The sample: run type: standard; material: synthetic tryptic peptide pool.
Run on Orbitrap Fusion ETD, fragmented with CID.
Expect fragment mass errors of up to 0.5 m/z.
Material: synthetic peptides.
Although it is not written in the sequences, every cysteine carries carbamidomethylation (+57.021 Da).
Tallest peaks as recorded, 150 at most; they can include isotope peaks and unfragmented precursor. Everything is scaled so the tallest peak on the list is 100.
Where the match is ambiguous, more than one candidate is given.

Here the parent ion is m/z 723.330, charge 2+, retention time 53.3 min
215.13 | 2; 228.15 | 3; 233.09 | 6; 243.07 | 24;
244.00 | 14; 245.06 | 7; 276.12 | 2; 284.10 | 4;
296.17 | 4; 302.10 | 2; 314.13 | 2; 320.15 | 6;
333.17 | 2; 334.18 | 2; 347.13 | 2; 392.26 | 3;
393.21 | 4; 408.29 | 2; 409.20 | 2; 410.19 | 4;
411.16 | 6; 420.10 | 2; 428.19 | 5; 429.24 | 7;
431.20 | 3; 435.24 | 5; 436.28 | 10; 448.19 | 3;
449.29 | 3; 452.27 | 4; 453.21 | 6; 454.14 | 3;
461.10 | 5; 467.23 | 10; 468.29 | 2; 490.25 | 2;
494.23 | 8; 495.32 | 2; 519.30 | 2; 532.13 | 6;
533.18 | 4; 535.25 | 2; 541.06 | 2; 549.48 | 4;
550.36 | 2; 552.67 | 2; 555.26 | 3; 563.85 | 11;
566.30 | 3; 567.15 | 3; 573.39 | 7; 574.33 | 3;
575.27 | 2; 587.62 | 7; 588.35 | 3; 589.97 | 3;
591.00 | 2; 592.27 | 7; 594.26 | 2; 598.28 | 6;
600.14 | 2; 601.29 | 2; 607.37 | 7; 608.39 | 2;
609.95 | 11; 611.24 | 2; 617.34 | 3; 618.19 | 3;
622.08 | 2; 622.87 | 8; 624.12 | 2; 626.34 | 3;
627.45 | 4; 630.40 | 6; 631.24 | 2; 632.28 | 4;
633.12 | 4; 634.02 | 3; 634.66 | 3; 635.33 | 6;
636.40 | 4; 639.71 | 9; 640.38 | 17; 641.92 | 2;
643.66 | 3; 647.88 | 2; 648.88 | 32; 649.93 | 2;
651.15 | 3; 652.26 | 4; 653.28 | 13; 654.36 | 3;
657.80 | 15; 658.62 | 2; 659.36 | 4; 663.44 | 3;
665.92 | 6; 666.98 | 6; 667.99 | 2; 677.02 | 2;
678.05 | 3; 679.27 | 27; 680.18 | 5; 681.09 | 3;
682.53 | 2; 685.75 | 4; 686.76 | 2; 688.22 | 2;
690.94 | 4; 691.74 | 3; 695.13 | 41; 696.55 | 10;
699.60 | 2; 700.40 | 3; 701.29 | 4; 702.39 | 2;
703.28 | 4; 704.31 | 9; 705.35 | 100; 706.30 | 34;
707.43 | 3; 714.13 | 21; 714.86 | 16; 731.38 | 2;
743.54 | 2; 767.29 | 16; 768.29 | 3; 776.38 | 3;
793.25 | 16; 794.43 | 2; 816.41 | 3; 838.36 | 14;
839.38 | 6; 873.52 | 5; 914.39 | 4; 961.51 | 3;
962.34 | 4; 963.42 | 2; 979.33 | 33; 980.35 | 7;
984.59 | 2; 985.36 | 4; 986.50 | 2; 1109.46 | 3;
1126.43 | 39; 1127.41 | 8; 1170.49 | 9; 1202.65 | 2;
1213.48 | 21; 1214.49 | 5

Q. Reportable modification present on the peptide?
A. None to report.

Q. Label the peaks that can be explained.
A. y2+ +TL 233.09 | y3+ +S 320.15 | y4+ +F 467.23 | y5+ +W 653.28 | y6+ +N 767.29 | y7+ +F 914.39 | y8+ +A 985.36 | y10+ +GK 1170.49 | b2+ +DC 276.12 | b4+ +GK 461.10 | b5+ +A 532.13 | b6+ +F 679.27 | b7+ +N 793.25 | b8+ +W 979.33 | b9+ +F 1126.43 | b9++ 563.85 | b10+ +S 1213.48 | b11++ +T 657.80 | y2-H2O+ 215.13 | y3-H2O+ 302.10 | b8-NH3+ 962.34 | b9-NH3+ 1109.46 | b11-H2O++ 648.88 | parent-H2O++ 714.13 | y4+ M+1 468.29 | y5+ M+1 654.36 | b6+ M+1 680.18 | y6+ M+1 768.29 | b7+ M+1 794.43 | b8-NH3+ M+1 963.42 | b8+ M+1 980.35 | y8+ M+1 986.50 | b9+ M+1 1127.41 | b10+ M+1 1214.49

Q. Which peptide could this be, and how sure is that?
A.
* DCGKAFNWFSTL, 99%

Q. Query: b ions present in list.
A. b2, b4, b5, b6, b7, b8, b9, b10 and b11.